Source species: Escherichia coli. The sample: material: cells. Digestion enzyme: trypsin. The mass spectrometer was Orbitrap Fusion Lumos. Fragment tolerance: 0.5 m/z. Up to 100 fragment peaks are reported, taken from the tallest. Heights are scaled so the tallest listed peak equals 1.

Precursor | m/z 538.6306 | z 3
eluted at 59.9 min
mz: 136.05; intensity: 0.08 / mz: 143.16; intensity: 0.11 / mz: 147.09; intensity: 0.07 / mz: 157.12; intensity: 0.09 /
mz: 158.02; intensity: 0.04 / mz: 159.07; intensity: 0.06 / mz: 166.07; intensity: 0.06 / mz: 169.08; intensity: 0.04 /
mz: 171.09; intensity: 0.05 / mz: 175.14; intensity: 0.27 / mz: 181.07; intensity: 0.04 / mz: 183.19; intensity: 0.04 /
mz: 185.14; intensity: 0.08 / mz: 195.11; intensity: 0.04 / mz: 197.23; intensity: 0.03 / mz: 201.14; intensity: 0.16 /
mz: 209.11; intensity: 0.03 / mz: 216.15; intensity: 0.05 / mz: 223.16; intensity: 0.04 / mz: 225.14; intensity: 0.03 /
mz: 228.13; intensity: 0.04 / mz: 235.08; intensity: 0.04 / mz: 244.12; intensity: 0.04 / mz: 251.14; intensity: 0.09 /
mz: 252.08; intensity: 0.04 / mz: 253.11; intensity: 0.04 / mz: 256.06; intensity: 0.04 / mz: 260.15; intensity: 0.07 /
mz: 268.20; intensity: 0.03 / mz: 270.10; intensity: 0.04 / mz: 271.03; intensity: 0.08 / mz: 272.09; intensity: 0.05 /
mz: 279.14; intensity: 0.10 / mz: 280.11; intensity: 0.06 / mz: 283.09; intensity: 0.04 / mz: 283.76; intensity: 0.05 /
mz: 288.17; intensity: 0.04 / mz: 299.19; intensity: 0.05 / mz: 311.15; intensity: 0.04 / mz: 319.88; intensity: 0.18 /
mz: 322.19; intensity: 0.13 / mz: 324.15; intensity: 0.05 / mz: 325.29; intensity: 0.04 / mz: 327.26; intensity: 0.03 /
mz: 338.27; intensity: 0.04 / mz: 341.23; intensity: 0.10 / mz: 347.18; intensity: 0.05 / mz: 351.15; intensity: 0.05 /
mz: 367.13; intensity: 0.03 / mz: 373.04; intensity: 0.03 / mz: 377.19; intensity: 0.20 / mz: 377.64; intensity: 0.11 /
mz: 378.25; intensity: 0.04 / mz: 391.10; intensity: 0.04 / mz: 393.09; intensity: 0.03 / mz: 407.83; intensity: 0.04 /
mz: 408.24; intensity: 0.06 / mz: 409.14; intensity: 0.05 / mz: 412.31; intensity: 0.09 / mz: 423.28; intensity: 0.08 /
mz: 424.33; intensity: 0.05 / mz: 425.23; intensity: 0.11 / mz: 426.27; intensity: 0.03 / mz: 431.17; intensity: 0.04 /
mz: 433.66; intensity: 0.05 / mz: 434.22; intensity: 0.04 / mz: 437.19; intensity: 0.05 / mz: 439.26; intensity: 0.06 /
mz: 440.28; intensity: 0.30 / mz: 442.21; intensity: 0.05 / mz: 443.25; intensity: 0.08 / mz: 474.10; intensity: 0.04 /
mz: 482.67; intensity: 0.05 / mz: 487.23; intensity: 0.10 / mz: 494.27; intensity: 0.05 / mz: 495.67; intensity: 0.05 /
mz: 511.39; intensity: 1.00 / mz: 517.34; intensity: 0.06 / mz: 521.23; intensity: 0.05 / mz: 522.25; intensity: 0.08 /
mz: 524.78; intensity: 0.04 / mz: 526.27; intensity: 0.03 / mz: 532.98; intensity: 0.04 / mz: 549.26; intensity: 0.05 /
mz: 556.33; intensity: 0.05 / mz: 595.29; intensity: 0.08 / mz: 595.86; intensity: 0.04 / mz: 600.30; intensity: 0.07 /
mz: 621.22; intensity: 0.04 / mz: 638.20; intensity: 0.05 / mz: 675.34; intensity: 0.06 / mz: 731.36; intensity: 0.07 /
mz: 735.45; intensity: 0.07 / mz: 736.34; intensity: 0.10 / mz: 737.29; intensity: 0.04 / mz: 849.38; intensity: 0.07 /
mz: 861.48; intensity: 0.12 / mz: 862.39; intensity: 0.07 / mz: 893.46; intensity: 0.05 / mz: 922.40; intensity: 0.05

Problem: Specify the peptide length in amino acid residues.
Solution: The peptide has 12 residues.

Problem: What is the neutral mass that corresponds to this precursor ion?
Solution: 1612.870 Da, i.e. (m/z − 1.00728) × 3.

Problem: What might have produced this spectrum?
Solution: IRRPDDWHLHLR
Posterior probability: 99%

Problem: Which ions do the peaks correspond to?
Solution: 157.12 = y1-H2O, 159.07 = immonium W, 175.14 = y1, 319.88 = b5²⁺, 377.19 = b6²⁺, 425.23 = y3, 675.34 = y5, 736.34 = b6-NH3, 737.29 = b6-NH3 iso1, 861.48 = y6, 862.39 = y6 iso1

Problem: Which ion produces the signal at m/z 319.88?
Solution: The ion at m/z 319.88 is b5²⁺, corresponding to the first 5 residues (IRRPD), charge 2+.

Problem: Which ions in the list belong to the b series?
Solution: b5 and b6.

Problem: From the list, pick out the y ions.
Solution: y1, y3, y5 and y6.